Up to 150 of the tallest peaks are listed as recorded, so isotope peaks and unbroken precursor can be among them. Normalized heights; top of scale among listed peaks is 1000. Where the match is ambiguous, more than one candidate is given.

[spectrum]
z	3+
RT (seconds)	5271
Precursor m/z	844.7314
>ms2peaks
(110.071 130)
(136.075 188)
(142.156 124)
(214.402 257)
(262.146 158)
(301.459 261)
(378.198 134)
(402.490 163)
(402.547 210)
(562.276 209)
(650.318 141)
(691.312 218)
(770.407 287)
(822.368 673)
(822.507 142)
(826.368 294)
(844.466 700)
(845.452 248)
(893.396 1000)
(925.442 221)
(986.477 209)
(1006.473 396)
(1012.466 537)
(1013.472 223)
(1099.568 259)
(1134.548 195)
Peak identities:
y4: 562.276
y5 +E: 691.312
y6 +M: 822.368
y7 +A: 893.396
y8 +L: 1006.473
y9 +Q: 1134.548
b6: 826.368
b7 +V: 925.442
b8 +S: 1012.466
imm. Y: 136.075
b8 isotope: 1013.472
Call: VYYREDVSPSTTQLAMEC(cam)VQR
Probability correct: 0.90
Lower-ranked matches: none found
Molecular formula: C107H170N30O37S2
Calculated monoisotopic mass: 2531.1785 Da
Precursor mass error: -2.4 ppm
Share of listed intensity explained: 55%
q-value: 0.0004
Neutral mass: 2531.172 Da
Residues whose order the peaks leave open: V1-D6, P9-T12, C18-R21

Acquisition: The origin of the sample is Sus scrofa domesticus. Protein cleavage by trypsin. Spectra from Q Exactive HF, fragmentation method HCD.